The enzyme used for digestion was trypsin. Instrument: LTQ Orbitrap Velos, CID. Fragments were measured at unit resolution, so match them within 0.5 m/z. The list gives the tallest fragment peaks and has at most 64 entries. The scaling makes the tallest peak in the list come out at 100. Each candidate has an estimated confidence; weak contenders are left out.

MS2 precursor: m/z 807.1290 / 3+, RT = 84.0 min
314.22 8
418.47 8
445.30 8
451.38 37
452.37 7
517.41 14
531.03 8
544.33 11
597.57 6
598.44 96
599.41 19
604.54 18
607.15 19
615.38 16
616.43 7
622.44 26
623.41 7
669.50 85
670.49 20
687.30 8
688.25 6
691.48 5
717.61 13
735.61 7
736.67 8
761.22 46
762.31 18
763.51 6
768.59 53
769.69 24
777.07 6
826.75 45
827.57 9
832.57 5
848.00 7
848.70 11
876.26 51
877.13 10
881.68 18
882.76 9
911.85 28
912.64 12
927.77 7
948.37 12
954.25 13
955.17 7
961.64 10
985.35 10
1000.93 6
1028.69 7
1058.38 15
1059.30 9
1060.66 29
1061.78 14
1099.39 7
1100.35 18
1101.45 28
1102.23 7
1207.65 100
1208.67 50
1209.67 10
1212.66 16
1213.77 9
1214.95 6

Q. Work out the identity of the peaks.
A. 451.38 is y_1 +K[iTRAQ8plex], 598.44 is y_2 +F, 669.50 is y_3 +A, 768.59 is y_4 +V, 881.68 is y_5 +L, 1028.69 is y_6 +F, 1212.66 is y_8 +PS, 607.15 is y_8(2+), 418.47 is b_1 +[iTRAQ8plex]-L, 517.41 is b_2 +V, 717.61 is b_4 +TV, 832.57 is b_5 +D, 961.64 is b_6 +E, 1060.66 is b_7 +V, 1207.65 is b_8 +M[Oxidation], 604.54 is b_8(2+), 826.75 is b_12(2+), 876.26 is b_13(2+) +V, 911.85 is b_14(2+) +A, 985.35 is b_15(2+) +F, 761.22 is b_11-H2O(2+), 452.37 is y_1 13C, 599.41 is y_2 13C, 670.49 is y_3 13C, 769.69 is y_4 13C, 882.76 is y_5 13C, 1061.78 is b_7 13C, 1208.67 is b_8 13C, 1213.77 is y_8 13C

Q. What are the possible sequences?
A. [iTRAQ8plex]-LVTVDEVM[Oxidation]PSFLVAFK[iTRAQ8plex]
Probability: 99%